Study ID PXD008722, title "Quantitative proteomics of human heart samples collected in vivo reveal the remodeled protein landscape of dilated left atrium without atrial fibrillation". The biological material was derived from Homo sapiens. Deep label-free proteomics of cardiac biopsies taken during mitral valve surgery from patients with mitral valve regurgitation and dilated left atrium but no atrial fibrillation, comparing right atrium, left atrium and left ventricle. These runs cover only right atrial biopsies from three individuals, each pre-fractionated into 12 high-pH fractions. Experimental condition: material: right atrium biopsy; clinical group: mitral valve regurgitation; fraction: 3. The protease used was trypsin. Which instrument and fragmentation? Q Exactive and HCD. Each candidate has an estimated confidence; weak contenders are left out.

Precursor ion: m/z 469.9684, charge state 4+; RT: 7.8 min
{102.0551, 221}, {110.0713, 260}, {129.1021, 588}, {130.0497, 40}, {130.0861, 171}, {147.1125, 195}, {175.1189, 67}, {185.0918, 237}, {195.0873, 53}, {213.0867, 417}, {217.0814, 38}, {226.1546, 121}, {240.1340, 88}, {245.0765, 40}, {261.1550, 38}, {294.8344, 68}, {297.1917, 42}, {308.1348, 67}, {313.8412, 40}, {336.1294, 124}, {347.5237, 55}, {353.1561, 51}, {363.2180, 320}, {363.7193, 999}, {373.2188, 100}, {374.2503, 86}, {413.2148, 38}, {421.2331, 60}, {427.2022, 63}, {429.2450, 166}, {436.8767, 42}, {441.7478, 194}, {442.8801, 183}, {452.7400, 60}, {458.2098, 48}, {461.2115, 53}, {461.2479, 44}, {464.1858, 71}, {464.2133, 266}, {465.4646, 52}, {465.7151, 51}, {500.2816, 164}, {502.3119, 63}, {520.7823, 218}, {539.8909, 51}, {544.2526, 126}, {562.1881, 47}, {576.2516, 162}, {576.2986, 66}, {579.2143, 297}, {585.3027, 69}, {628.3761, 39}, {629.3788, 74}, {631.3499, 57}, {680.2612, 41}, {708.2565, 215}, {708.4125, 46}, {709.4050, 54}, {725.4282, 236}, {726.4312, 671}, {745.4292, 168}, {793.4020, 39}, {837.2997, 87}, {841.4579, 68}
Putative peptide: (pyro)-QSHQDEETGHGQRGSIK
Chance of being right: 99%
Could also be: none
Modifications: cyclisation to pyroglutamate on the N-terminus
Elemental formula: C75H117N27O30
Calculated monoisotopic mass: 1875.8460 Da
Explained intensity: 40%
Backbone bonds with an ion: 10 of 16
Observed mass: 1875.844 Da
Stretches of unproven order: Q1-H3, G11-S15
Interpreted peaks: 102.0551: imm E, 110.0713: imm H, 129.1021: y1-H2O, 130.0861: y1-NH3, 147.1125: y1, 294.8344: y8+++, 308.1348: a3, 313.8412: y9+++, 336.1294: b3, 347.5237: y10+++, 353.1561: SHQ internal, 373.2188: y7++, 441.7478: y8++, 464.1858: b4, 465.4646: p-H2O++++, 465.7151: p-NH3++++, 520.7823: y10++, 539.8909: b15+++, 562.1881: b5-NH3, 576.2986: y11-H2O++, 579.2143: b5, 585.3027: y11++, 680.2612: a6, 708.2565: b6, 745.4292: y7, 837.2997: b7